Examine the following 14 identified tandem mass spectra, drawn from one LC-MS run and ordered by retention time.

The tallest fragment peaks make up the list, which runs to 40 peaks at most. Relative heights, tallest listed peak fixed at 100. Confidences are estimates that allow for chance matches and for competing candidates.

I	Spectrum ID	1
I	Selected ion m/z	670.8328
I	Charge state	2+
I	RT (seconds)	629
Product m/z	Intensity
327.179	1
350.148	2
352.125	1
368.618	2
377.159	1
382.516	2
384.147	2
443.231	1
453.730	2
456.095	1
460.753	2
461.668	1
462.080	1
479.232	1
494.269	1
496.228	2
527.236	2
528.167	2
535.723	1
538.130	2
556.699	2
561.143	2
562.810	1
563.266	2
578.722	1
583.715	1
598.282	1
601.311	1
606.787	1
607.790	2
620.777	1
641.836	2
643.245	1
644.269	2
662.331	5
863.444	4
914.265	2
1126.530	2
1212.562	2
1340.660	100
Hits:
- KSDFYEKNPGR, probability 90%
Marked peaks:
mz,ion
1340.660,parent
662.331,parent-NH3²⁺
863.444,y7
563.266,y9²⁺
1212.562,y10
606.787,y10²⁺
443.231,y4
377.159,b6-NH3²⁺
598.282,y10-NH3²⁺

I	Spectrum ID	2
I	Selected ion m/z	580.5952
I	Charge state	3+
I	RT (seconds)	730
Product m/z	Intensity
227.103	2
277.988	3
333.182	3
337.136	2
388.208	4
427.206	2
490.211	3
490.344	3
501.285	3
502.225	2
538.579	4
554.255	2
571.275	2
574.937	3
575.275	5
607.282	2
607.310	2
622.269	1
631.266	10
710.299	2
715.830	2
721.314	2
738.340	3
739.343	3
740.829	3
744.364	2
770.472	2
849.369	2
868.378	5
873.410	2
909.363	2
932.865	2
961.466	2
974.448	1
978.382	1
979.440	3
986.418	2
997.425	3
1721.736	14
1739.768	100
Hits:
- EREESIEEMHHADK, probability 90%
Marked peaks:
mz,ion
631.266,b5
575.275,parent-NH3³⁺ iso1
574.937,parent-NH3³⁺
490.211,y8-NH3²⁺
333.182,y3
738.340,y6
849.369,y7-H2O
607.310,y5
873.410,b7
721.314,y6-NH3
744.364,b6

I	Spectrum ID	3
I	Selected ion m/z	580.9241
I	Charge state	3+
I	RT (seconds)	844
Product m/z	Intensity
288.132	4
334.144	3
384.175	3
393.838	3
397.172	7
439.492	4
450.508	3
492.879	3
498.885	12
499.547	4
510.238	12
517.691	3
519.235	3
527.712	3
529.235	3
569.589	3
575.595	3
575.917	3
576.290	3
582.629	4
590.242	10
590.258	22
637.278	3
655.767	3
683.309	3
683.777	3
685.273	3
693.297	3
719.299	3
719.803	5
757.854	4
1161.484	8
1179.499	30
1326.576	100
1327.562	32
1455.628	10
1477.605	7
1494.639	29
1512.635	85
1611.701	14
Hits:
- EVGEFC(cam)ETNRENEK, probability 99%
Marked peaks:
mz,ion
1326.576,y10
1512.635,y12
1179.499,y9
1494.639,y12-H2O
590.258,y9²⁺
1611.701,y13
510.238,y8²⁺
1455.628,y11
1161.484,y9-H2O
397.172,b4-H2O
719.803,y11-NH3²⁺
529.235,internal RENE
519.235,y4
719.299,y11-H2O²⁺

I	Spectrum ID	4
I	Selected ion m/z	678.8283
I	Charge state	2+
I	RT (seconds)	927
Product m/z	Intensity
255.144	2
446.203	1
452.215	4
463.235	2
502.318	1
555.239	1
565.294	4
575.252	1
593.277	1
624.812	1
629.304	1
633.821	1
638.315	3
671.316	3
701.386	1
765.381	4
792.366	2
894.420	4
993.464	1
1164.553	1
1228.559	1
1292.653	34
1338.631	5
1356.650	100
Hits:
- KGNYEEAISM(ox)AK, probability 90%
Marked peaks:
mz,ion
1356.650,parent
452.215,y4
765.381,y7
894.420,y8
565.294,y5
463.235,b4
792.366,b7
701.386,y7-CH4SO
575.252,b5-NH3
446.203,b4-NH3
1164.553,y11-CH4SO
1228.559,y11

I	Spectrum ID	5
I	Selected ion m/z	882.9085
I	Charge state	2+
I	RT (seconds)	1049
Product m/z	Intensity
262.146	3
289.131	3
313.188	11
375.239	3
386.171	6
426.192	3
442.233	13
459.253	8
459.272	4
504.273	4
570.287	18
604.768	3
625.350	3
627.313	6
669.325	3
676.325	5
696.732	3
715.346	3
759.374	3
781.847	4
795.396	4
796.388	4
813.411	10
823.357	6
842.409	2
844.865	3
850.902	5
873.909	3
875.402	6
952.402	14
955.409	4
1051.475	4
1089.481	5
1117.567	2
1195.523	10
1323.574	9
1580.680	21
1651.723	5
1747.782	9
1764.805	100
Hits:
- LAQEQGSVEM(ox)GDEISR, probability 99%
Marked peaks:
mz,ion
1764.805,parent
1580.680,y14
570.287,b5
952.402,y8
442.233,b4
313.188,b3
813.411,b8
1195.523,y11
1323.574,y12
627.313,b6
823.357,y7
676.325,y6
850.902,parent-CH4SO²⁺
1089.481,b10
1651.723,y15
1051.475,y9
781.847,y14-H2O²⁺
796.388,b8-NH3
504.273,y4
795.396,b8-H2O
873.909,parent-H2O²⁺
262.146,y2
375.239,y3

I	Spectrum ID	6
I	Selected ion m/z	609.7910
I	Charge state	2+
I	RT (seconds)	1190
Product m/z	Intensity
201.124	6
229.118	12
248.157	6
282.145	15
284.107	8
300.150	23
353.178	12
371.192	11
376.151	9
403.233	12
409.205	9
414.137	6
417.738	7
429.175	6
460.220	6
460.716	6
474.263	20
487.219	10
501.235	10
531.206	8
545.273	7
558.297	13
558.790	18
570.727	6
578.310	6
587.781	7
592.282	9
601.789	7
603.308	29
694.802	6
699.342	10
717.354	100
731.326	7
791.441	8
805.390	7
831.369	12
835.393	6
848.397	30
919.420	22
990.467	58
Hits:
- EVAAMNEGIER, probability 99%
Marked peaks:
mz,ion
717.354,y6
990.467,y9
848.397,y7
603.308,y5
300.150,b3
919.420,y8
474.263,y4
282.145,b3-H2O
229.118,b2
353.178,b4-H2O
831.369,y7-NH3
371.192,b4
487.219,y9-NH3²⁺
699.342,y6-H2O
545.273,y10²⁺
201.124,a2
460.220,y8²⁺

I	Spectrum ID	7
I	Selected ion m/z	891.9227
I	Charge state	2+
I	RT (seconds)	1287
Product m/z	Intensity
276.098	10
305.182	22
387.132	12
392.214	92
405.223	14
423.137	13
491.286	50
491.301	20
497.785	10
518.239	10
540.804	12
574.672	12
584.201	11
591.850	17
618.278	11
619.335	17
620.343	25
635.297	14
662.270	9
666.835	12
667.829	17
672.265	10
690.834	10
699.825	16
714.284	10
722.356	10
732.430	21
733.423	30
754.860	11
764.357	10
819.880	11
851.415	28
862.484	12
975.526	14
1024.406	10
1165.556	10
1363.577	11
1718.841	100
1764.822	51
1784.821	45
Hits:
- GSLEQM(ox)M(ox)NQLQVSGTK, probability 90%
Marked peaks:
mz,ion
392.214,y4
491.286,y5
305.182,y3
732.430,y7
619.335,y6
423.137,internal QM(ox)M(ox)
819.880,y14²⁺
662.270,b6

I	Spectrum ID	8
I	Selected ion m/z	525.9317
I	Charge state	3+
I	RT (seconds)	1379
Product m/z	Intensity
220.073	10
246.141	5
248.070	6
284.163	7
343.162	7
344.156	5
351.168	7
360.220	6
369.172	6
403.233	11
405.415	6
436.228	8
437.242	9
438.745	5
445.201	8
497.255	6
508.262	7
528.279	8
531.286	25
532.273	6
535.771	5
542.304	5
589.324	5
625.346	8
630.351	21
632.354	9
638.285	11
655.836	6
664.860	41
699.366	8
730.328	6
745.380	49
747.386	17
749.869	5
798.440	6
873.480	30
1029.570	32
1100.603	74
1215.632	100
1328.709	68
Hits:
- SC(cam)IDAGVKDVQEVR, probability 99%
Marked peaks:
mz,ion
1215.632,y11
1100.603,y10
1328.709,y12
745.380,y6
664.860,y12²⁺
1029.570,y9
873.480,y7
531.286,y4
630.351,y5
403.233,y3
220.073,a2
437.242,y7²⁺
343.162,internal DVQ
248.070,b2

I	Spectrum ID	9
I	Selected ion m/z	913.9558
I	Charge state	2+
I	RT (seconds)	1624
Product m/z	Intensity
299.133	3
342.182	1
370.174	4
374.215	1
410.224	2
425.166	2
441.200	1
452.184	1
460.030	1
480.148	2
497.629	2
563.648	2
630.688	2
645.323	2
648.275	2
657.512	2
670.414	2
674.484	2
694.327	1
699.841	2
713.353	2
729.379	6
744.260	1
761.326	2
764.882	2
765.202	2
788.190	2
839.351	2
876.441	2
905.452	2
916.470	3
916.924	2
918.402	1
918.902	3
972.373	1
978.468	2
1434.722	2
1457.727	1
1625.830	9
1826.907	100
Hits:
- SNPAPAPLDDAGKAEFAR, probability 90%
Marked peaks:
mz,ion
1826.907,parent
1625.830,y16
729.379,y14²⁺
370.174,b4
299.133,b3
978.468,b10
645.323,y12²⁺
905.452,parent-NH3²⁺
764.882,y15²⁺
1457.727,y14

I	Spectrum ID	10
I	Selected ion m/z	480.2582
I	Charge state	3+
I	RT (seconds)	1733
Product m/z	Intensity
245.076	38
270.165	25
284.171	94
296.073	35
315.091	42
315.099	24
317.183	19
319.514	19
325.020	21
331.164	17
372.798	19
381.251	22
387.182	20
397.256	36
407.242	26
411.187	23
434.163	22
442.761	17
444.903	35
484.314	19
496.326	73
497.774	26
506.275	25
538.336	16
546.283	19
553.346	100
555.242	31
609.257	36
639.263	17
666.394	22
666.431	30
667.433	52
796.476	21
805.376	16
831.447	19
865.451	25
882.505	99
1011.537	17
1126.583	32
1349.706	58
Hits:
- AQLDESELGVLHK, probability 99%
Marked peaks:
mz,ion
553.346,y5
882.505,y8
284.171,y2
496.326,y4
1349.706,y12-H2O
245.076,internal DE
397.256,y3
1126.583,y10
666.431,y6
407.242,internal GVLH
506.275,y9²⁺
411.187,b4-NH3
1011.537,y9

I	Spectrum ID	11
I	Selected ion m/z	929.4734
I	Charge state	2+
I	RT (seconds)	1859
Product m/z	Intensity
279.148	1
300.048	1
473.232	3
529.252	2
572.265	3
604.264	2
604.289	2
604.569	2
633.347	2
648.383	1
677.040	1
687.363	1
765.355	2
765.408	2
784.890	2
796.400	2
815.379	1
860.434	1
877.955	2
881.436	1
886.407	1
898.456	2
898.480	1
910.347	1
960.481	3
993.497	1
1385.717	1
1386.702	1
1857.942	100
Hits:
- NKAEEINVTIAAMPNDK, probability 90%
Marked peaks:
mz,ion
960.481,y9
473.232,y4
572.265,b5
604.264,y5
898.456,b8
1385.717,b13
881.436,b8-NH3

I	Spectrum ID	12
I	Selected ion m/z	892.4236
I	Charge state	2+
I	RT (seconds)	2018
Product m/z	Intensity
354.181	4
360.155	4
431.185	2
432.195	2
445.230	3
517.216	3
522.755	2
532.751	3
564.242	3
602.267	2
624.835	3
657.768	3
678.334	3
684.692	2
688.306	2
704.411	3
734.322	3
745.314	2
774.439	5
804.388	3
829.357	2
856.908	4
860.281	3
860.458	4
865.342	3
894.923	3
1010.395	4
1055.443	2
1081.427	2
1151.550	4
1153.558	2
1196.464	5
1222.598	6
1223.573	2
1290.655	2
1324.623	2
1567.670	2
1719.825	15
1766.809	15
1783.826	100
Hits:
- APFDMATM(ox)EADKEAIK, probability 90%
Marked peaks:
mz,ion
1783.826,parent
1222.598,y11
774.439,y7
1196.464,b11
1151.550,y10
856.908,y15²⁺
1010.395,b9
734.322,b7
1081.427,b10
431.185,b4

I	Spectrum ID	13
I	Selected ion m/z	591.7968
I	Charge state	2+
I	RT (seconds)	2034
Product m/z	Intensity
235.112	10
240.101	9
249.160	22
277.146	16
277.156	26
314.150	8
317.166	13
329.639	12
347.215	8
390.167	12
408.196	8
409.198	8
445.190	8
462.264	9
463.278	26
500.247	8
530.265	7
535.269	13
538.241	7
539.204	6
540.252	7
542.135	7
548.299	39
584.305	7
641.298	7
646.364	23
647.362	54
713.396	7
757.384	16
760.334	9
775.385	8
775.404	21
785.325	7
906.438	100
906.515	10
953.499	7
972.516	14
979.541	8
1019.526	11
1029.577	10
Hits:
- YIMEPSPFAK, probability 99%
Marked peaks:
mz,ion
906.438,y8
277.156,b2
646.364,y6
249.160,a2
775.404,y7
757.384,y7-H2O
1019.526,y9
462.264,y4
408.196,b3

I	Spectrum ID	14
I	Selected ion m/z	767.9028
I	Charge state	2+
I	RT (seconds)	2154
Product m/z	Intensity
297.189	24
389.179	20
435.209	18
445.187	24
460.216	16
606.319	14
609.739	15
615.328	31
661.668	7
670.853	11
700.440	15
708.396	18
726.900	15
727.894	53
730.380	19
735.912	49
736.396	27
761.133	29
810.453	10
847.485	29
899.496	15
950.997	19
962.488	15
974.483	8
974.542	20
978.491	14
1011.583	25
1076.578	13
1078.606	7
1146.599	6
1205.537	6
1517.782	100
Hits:
- QLM(ox)ALDM(ox)GALIAGAK, probability 90%
Marked peaks:
mz,ion
847.485,y9
389.179,b3
460.216,b4
700.440,y8
962.488,y10
1146.599,y12

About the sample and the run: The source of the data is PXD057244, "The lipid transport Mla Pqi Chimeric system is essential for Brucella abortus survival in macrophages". The biological material was derived from Brucella abortus. The study characterises Mpc, a lipid transport complex with homology to the Mla and Pqi systems, in Brucella abortus, looking at its roles in envelope stress tolerance, macrophage survival and outer membrane vesicle lipid composition. This proteomics dataset is a Strep-tag pull-down of MpcA from a strain carrying chromosomal MpcA-StrepTag, used to identify its interaction partners. Conditions of this sample: material: cell lysate; extract: Strep-tag affinity pull-down of MpcA (MagStrep XT beads). Peptides were generated by digestion with trypsin. Run on timsTOF Pro.